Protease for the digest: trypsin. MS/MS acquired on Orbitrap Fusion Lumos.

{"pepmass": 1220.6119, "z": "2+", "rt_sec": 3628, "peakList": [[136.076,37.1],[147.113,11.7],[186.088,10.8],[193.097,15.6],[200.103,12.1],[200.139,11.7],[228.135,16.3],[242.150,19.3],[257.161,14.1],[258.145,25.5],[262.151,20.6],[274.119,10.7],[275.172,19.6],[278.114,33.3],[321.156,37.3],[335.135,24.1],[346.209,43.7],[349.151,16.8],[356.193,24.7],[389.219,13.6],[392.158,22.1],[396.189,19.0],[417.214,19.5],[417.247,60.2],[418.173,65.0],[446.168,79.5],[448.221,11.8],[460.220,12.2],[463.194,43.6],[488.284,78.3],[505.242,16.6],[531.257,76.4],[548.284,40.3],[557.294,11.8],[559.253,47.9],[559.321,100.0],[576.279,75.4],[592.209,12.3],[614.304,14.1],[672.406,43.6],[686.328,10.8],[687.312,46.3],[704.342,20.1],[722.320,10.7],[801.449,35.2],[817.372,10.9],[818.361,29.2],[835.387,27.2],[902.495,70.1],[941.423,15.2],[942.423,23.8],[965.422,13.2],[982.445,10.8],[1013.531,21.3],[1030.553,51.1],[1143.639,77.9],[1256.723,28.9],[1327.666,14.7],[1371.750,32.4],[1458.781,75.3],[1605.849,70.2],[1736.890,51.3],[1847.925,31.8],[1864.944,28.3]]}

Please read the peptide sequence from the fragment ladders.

With m/z 1220.6119 and charge 2+, the precursor has a neutral mass of 2439.209 Da.

y ions, from the C-terminus, starting at water plus a proton (19.018):
y1 147.113: +128.095 = K
y2 275.172: +128.059 = Q
y3 346.209: +71.037 = A
y4 417.247: +71.038 = A
y5 488.284: +71.037 = A
y6 559.321: +71.037 = A
y7 672.406: +113.085 = L/I
y8 801.449: +129.043 = E
y9 902.495: +101.046 = T
y10 1030.553: +128.058 = Q
y11 1143.639: +113.086 = L/I
y12 1256.723: +113.084 = L/I
y13 1371.750: +115.027 = D
y14 1458.781: +87.031 = S
y15 1605.849: +147.068 = F
y16 1736.890: +131.041 = M
y17 1864.944: +128.054 = Q
Subtract the last y ion from the whole peptide (MH+): 575.27 = residues not identified by this step

Reading from the N-terminal end, the b series starts at a proton (1.007):
b(n) 186.088: +185.081 = perhaps A + N, or G + Q (order unknown)
b(n) 349.151: +163.063 = Y
b(n) 463.194: +114.043 = N
b(n) 576.279: +113.085 = L/I
b(n) 704.342: +128.063 = Q
b(n) 982.445: +278.103 = perhaps D + Y, or F + M (order unknown)

Sequence with mass gaps: {185.081}YNLQMFSDLLQTELAAAAQK. Read L as L or I.

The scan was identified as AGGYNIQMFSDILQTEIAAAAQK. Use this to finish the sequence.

185.081: AGG, 185.080 by calculation
The peptide's calculated mass is 2439.210 Da.

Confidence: 99%
Matched peaks: 147.113 is y1 | 275.172 is y2 | 346.209 is y3 | 417.247 is y4 | 488.284 is y5 | 559.321 is y6 | 672.406 is y7 | 801.449 is y8 | 902.495 is y9 | 1030.553 is y10 | 1143.639 is y11 | 1256.723 is y12 | 1371.750 is y13 | 1458.781 is y14 | 1605.849 is y15 | 1736.890 is y16 | 1864.944 is y17 | 186.088 is b3 | 349.151 is b4 | 463.194 is b5 | 576.279 is b6 | 704.342 is b7 | 982.445 is b9 | 257.161 is y2-H2O | 258.145 is y2-NH3 | 1013.531 is y10-NH3 | 1847.925 is y17-NH3 | 446.168 is b5-NH3 | 559.253 is b6-NH3 | 686.328 is b7-H2O | 687.312 is b7-NH3 | 817.372 is b8-H2O | 965.422 is b9-NH3 | 321.156 is a4 | 548.284 is a6 | 200.103 is int AQ | 200.139 is int NI-CO | 228.135 is int NI | 242.150 is int IQ | 278.114 is int YN | 335.135 is int GYN | 356.193 is int NIQ | 392.158 is int GGYN | 448.221 is int GYNI | 136.076 is imm Y